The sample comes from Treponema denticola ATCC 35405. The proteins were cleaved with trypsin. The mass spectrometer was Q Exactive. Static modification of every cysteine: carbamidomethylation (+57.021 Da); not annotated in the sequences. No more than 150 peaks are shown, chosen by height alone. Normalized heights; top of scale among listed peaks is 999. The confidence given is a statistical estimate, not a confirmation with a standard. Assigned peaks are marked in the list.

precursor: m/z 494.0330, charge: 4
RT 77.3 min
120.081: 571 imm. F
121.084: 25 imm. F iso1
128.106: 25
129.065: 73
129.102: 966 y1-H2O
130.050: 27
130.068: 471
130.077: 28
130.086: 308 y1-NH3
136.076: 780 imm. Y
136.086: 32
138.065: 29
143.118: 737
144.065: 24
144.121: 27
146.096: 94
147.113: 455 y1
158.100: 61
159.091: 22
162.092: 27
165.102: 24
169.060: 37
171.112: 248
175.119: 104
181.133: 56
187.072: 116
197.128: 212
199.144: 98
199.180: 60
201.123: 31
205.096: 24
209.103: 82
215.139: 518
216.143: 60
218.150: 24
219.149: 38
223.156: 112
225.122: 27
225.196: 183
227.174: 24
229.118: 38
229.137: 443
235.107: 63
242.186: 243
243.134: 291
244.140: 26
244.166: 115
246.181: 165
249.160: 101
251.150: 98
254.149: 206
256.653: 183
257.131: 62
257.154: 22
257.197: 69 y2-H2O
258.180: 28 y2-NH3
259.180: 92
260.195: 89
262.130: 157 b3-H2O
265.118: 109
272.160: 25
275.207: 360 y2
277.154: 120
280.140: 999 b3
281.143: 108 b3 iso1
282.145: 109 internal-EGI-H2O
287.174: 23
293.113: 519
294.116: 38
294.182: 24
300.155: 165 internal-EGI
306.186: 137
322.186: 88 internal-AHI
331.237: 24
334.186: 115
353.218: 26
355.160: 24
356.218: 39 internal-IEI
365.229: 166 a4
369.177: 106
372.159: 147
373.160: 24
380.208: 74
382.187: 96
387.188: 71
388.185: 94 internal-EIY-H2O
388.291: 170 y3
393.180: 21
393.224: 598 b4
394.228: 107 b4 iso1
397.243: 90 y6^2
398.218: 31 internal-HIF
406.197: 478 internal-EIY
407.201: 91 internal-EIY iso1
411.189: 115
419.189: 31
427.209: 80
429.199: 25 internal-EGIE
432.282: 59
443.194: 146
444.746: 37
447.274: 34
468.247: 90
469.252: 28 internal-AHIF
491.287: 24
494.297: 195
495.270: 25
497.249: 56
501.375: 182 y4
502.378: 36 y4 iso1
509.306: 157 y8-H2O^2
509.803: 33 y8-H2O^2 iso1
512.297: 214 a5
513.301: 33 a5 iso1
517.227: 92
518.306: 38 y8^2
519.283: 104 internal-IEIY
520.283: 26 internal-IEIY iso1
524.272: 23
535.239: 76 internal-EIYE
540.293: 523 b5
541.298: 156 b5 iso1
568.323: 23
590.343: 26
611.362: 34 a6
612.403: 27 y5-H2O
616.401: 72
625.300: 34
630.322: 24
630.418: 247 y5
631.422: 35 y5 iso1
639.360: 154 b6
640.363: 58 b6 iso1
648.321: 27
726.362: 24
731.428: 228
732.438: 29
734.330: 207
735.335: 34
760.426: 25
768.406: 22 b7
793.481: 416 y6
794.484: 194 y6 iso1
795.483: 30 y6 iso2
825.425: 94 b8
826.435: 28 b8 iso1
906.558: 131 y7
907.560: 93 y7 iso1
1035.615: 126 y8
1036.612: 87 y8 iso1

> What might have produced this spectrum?
* AAHIFVEGIEIYELLKK [secure]

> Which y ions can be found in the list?
y1, y2, y3, y4, y5, y6, y7 and y8.

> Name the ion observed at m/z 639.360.
m/z 639.360 = b6; the first 6 residues (AAHIFV), charge 1+.

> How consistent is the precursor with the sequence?
Compared with the calculated m/z (494.0331), the error amounts to -0.2 ppm.